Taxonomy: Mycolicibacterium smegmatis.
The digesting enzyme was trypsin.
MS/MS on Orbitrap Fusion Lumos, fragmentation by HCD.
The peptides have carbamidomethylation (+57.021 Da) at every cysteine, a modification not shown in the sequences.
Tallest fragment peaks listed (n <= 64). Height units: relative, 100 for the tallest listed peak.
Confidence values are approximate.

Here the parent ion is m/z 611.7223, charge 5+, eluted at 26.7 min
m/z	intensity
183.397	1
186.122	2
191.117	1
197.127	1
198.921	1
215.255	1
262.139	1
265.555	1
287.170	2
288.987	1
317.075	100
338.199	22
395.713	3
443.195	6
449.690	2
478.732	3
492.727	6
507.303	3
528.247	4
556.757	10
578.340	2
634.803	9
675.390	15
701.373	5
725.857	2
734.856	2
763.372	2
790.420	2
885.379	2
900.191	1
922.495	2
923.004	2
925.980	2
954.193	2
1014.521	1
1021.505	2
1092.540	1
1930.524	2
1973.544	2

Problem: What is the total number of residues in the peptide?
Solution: Number of residues: 30.

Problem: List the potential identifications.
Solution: AFERDHEVAGVGVTGKPVIAGSSDPAFRGK
Est. probability: 99%

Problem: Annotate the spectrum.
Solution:
y2-H2O: 186.122
a2: 191.117
int PV: 197.127
int TGK: 287.170
y6++: 338.199
y7++: 395.713
b7++: 443.195
b8++: 492.727
y4: 507.303
b9++: 528.247
b10++: 556.757
y5: 578.340
b12++: 634.803
y6: 675.390
y14++: 701.373
b14-H2O++: 725.857
b14++: 734.856
b15++: 763.372
y7: 790.420
b7: 885.379
y19++: 922.495
y19++ iso1: 923.004
y10: 1021.505
y11: 1092.540

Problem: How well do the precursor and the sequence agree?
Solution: The expected m/z is 611.7209, making the error +2.2 ppm.